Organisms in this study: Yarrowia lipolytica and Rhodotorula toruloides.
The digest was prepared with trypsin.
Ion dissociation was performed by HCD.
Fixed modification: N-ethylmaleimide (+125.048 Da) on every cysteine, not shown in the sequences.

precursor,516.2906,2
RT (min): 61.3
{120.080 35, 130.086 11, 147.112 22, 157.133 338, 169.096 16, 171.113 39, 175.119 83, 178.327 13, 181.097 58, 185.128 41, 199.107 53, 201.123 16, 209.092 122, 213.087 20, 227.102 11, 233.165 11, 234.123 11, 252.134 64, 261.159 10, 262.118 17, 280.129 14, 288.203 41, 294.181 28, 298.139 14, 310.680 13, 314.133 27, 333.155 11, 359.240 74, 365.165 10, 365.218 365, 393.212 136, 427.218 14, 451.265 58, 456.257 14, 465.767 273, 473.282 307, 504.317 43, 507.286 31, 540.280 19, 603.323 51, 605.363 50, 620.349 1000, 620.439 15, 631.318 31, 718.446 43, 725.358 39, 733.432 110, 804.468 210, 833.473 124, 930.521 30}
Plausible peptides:
#1 TPDITPIFK (0.99)
Mods: none
Formula: C49H78N10O14
Precursor error: -3.1 ppm
Share of listed intensity explained: 21%
Observed mass: 1030.567 Da
Order not shown by the fragments: P6-I7
Fragment assignments: imm. F 120.080; y_1-NH3 130.086; y_1 147.112; a_2 171.113; b_2-H2O 181.097; b_2 199.107; y_2 294.181; b_3 314.133; b_4 427.218; y_8²⁺ 465.767; y_4 504.317; p-H2O²⁺ 507.286; y_5 605.363; y_6 718.446; y_7 833.473; y_8 930.521
Another precursor seems to contribute: EPAIFNAIR, charge 2, m/z 515.79; its peaks: y_1 175.119; b_2 227.102; y_2 288.203; b_3 298.139; y_3 359.240; y_4 473.282; y_5 620.349; y_6 733.432; y_7 804.468